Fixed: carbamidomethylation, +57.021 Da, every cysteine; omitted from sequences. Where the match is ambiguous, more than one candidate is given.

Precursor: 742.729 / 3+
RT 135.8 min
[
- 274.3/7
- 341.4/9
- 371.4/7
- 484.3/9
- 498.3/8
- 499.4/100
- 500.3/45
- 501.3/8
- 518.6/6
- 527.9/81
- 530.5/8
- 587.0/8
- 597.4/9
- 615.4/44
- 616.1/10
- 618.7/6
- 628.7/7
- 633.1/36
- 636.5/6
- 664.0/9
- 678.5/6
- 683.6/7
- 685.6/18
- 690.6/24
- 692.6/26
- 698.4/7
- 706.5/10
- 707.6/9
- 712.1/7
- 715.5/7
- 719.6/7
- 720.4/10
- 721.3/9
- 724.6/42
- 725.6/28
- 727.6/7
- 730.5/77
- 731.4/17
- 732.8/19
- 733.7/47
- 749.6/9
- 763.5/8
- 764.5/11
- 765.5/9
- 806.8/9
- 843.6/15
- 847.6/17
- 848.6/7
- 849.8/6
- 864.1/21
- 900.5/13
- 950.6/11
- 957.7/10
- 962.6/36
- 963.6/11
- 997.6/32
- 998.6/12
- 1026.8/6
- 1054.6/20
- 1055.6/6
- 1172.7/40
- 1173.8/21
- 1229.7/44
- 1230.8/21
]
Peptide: LGLVDHLVDPLGPGIDDPEVR (confidence 0.99)
PTMs: none; Matched intensity: 70%; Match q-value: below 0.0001; Observed mass: 2225.165 Da
Annotation: 499.4 is y9^2, 527.9 is y10^2, 730.5 is y6, 500.3 is y4, 615.4 is y5, 1229.7 is b12, 1172.7 is b11, 962.6 is b9, 633.1 is y12^2, 997.6 is y9, 692.6 is b14^2, 690.6 is y13^2, 864.1 is b17^2, 1230.8 is b12 iso1, 1173.8 is b11 iso1, 1054.6 is y10, 847.6 is b8, 731.4 is y6 iso1, 843.6 is y7, 900.5 is y8, 998.6 is y9 iso1, 963.6 is b9 iso1, 806.8 is b16^2, 664.0 is b13^2, 597.4 is y5-H2O, 498.3 is b5, 501.3 is y4 iso1, 530.5 is b10^2, 587.0 is b11^2, 274.3 is y2, 683.6 is b14-H2O^2, 848.6 is b8 iso1, 1055.6 is y10 iso1, 1026.8 is b20^2

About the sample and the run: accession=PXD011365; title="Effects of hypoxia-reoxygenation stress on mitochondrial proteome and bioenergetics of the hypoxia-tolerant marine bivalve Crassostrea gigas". Origin (species): Magallana gigas. Sample conditions: material: gill mitochondria; extract: phosphoprotein-enriched mitochondrial proteins. Proteins were subjected to digestion with trypsin. Fragmentation type: CID. Expect fragment mass errors of up to 0.5 m/z.